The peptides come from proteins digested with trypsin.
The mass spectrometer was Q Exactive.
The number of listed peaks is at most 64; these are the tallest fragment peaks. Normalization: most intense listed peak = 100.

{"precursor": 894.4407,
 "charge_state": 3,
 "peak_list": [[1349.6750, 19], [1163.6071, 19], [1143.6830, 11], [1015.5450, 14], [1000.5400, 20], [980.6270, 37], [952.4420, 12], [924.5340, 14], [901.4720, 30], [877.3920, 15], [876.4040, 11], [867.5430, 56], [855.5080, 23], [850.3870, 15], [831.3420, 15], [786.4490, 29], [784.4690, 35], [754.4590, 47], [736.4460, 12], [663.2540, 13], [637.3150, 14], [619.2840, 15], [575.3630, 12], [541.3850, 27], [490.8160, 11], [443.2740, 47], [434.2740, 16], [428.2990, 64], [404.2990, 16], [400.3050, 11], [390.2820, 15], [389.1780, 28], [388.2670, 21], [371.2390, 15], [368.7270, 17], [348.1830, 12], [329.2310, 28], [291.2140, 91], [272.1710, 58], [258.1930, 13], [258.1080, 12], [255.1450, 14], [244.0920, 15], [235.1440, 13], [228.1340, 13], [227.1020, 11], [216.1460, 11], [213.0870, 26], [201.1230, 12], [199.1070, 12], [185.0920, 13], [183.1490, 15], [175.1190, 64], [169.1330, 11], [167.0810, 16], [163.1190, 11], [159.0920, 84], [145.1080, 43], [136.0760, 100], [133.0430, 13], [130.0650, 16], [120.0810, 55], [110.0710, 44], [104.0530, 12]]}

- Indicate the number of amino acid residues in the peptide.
  The peptide has 23 residues.

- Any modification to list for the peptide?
  Yes. Present: an iTRAQ 4-plex tag on the N-terminus and carbamidomethylation on C9.

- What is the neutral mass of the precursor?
  Taking the proton mass 1.00728 off the m/z and then multiplying by 3 gives 2680.300 Da.

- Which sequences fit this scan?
  - (+144.10)-ALVIGGEAC(+57.02)MWGEYVDSTNLVPR [firm]

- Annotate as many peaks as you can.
  136.0760 Y immonium | 159.0920 W immonium | 175.1190 y1 | 428.2990 b3 | 272.1710 y2 | 145.1080 whole tag | 784.4690 b7 | 901.4720 y8 | 786.4490 y7 | 329.2310 b2 | 541.3850 b4 | 855.5080 b8 | 1000.5400 y9 | 1163.6071 y10 | 1349.6750 y12 | 244.0920 int GGE | 371.2390 y3 | 1015.5450 b9 | 255.1450 y2-17 | 133.0430 C(cam) immonium | 228.1340 int NL | 104.0530 M immonium | 258.1080 int GEA | 216.1460 b1 | 400.3050 a3

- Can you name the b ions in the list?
  b1, b2, b3, b4, b7, b8 and b9.

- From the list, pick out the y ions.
  y1, y2, y3, y7, y8, y9, y10 and y12.